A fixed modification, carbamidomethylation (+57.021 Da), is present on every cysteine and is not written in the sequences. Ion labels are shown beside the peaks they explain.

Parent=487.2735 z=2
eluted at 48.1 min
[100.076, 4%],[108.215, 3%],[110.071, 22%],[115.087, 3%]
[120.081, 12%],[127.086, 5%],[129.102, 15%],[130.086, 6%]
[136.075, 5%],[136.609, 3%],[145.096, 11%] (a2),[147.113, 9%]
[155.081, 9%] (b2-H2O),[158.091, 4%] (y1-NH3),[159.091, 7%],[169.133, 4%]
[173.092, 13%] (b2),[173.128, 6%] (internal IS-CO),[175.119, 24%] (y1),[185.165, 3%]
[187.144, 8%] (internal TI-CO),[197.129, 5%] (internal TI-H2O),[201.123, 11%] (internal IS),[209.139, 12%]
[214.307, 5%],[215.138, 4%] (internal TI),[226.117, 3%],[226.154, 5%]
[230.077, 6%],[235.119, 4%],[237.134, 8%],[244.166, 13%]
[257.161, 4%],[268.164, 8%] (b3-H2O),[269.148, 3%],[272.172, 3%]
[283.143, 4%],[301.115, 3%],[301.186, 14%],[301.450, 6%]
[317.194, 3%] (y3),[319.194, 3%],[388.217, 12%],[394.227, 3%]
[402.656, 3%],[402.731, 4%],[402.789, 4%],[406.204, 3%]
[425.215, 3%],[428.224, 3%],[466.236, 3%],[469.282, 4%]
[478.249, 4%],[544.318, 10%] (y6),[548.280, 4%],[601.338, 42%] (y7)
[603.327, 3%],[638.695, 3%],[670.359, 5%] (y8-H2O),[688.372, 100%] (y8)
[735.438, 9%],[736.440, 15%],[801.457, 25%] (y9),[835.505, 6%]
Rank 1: ATISGGGLAAR, probability 0.99
Molecular formula: C40H72N14O14; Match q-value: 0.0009; Observed mass: 972.532 Da

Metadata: Sample species: Sus scrofa domesticus. Proteolytic enzyme: trypsin. Run on Q Exactive HF, fragmented with HCD.